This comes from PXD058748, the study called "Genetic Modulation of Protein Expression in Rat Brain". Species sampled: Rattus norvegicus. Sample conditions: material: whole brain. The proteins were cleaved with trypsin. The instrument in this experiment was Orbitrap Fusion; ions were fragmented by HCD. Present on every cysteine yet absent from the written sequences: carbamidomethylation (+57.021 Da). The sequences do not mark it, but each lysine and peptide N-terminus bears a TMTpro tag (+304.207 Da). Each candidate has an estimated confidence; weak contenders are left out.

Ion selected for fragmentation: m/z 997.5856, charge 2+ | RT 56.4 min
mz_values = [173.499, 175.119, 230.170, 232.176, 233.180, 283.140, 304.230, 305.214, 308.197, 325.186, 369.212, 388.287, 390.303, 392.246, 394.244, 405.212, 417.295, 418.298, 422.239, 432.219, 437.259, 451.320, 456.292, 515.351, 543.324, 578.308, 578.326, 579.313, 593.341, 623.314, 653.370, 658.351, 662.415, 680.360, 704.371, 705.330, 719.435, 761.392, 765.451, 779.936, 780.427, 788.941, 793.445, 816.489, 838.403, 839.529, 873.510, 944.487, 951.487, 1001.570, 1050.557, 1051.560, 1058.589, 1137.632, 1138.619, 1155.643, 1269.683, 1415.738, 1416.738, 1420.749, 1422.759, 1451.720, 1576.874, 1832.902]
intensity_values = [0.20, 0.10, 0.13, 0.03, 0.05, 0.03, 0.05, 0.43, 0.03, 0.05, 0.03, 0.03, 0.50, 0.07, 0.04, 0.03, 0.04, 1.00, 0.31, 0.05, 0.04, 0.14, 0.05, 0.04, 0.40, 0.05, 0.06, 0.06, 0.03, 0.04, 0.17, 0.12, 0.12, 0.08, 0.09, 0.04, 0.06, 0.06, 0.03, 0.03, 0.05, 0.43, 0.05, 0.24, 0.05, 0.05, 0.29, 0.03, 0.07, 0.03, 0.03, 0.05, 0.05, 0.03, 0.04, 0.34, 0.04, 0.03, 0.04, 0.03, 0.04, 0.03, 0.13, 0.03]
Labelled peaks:
- 418.298: b1
- 390.303: a1
- 305.214: tag ion
- 788.941: y13²⁺
- 1155.643: y9
- 422.239: int PPLN
- 873.510: y6
- 816.489: y5
- 451.320: y1
- 1576.874: y13
- 662.415: y3
- 719.435: y4
- 578.326: y9²⁺
- 780.427: y13-NH3²⁺
- 325.186: int PLN
- 839.529: b5
- 1058.589: y8
- 1269.683: y10
- 1138.619: y9-NH3
- 515.351: b2
- 308.197: int PPL
- 283.140: int PGQ
- 1001.570: y7
Best match: IPPLNPGQGPGPNK, probability 99%
Elemental formula: C78[13C]14H150N20[15N]4O24; Calculated mass: 1993.1606 Da; Precursor mass error: -2.0 ppm; Explained intensity: 63%; Species: Rattus norvegicus; Stretches of unproven order: P3-L4, P12-N13